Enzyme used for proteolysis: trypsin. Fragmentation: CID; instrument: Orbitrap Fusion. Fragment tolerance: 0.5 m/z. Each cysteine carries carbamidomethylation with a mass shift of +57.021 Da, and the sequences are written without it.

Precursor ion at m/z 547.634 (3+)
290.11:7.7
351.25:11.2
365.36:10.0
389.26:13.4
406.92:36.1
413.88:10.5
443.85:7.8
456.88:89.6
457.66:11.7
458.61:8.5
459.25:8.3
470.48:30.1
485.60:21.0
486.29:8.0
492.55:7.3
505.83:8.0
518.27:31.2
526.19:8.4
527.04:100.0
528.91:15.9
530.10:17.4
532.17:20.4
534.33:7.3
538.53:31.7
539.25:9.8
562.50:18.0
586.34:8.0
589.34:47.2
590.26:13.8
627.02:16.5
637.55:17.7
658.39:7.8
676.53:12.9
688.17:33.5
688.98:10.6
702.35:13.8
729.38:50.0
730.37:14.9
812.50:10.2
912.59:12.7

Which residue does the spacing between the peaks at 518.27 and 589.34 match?
They sit 71.07 apart, and that matches alanine (A) (residue mass 71.04).

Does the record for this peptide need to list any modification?
No reportable modification.

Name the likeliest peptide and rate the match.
{"SRGEDIAPLLAEVDR": 0.99}

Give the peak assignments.
- y2, 290.11
- b7++, 365.36
- y3, 389.26
- b8++, 413.88
- y8++, 456.88
- b9++, 470.48
- y9++, 492.55
- y4, 518.27
- b10++, 527.04
- b11++, 562.50
- y5, 589.34
- y5 isotope, 590.26
- b12++, 627.02
- b6, 658.39
- b13++, 676.53
- y6, 702.35
- b7, 729.38
- b7 isotope, 730.37
- y8, 912.59

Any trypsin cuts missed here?
The sequence shows 1: after R2.

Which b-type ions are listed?
b6, b7, b8, b9, b10, b11, b12 and b13.

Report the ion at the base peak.
The m/z 527.04 peak is b10++, meaning the first 10 residues (SRGEDIAPLL), charge 2+.

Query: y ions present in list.
y2, y3, y4, y5, y6, y8 and y9.